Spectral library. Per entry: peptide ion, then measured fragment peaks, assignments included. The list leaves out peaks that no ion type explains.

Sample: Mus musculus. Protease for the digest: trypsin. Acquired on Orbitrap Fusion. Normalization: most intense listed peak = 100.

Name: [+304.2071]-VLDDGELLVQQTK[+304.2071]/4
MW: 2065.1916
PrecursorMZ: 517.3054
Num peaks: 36
173.056 4 internal DG
185.165 7 internal LV-CO
187.072 8 internal GE
199.181 9 internal LL-CO
213.160 6 internal LV
227.176 11 internal LL
228.135 7 internal VQ
229.119 6 internal LD
231.062 4 internal DD
257.125 4 internal QQ
276.688 4 y2^2
300.156 4 internal GEL
302.099 4 internal DGE
305.215 22 whole tag
331.712 6 y3-H2O^2
341.219 5 internal LVQ
344.146 6 internal LDD
376.289 21 a1
395.742 8 y4-H2O^2
404.284 100 b1
415.184 3 internal DGEL
451.321 41 y1
489.372 4 a2
534.358 5 y2-H2O
552.369 36 y2
632.396 29 b3
662.419 11 y3-H2O
663.402 5 y3-NH3
680.428 12 y3
747.424 14 b4
791.463 10 y4-NH3
804.445 20 b5
808.485 3 y4
915.477 6 b6-H2O
933.488 34 b6
1046.570 8 b7
Chance of being right: 0.99